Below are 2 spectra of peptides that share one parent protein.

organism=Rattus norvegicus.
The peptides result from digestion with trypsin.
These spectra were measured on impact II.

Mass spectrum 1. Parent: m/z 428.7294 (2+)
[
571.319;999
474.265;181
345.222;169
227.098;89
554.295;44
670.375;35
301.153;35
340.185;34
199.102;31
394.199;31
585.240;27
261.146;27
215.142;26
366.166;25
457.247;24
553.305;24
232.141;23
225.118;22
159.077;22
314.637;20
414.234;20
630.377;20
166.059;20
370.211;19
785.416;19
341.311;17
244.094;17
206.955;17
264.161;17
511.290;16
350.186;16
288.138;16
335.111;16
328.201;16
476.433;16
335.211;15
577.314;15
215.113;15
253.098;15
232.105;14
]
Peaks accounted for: y2 232.141 | y3 345.222 | y4 474.265 | y5 571.319 | y6 670.375 | y7 785.416 | y2-NH3 215.113 | y3-NH3 328.201 | y4-NH3 457.247 | y5-H2O 553.305 | y5-NH3 554.295 | a2 159.077 | internal-PEL 340.185
Top hit: ADVPELGR, confident

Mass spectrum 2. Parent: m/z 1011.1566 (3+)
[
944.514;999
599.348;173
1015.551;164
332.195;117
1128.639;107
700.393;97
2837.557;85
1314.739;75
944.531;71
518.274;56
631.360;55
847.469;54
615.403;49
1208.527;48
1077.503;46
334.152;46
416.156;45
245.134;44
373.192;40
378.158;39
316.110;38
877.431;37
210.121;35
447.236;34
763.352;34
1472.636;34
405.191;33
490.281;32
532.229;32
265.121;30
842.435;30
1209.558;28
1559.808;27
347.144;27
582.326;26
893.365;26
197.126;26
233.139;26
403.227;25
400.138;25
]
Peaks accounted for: y3 403.227 | y5 599.348 | y6 700.393 | y7 847.469 | y8 944.514 | y9 1015.551 | y10 1128.639 | y12 1314.739 | y14 1559.808 | b3 332.195 | b4 518.274 | b5 631.360 | b7 877.431 | b9 1077.503 | b10 1208.527 | b12 1472.636 | y5-NH3 582.326 | a4 490.281 | internal-PV 197.126 | internal-DAE 316.110 | internal-FW 334.152 | internal-AFW 405.191 | internal-FWL 447.236
Top hit: LAFWLMDAEMYTNMSVLAPFTPVIDR, confident

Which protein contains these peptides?
1,4-alpha-glucan branching enzyme (Gbe1, A0A0G2JTB2).

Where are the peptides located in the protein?
ADVPELGR (23-30), LAFWLMDAEMYTNMSVLAPFTPVIDR (490-515).

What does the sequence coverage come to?
5% of the sequence (34 out of 727 residues).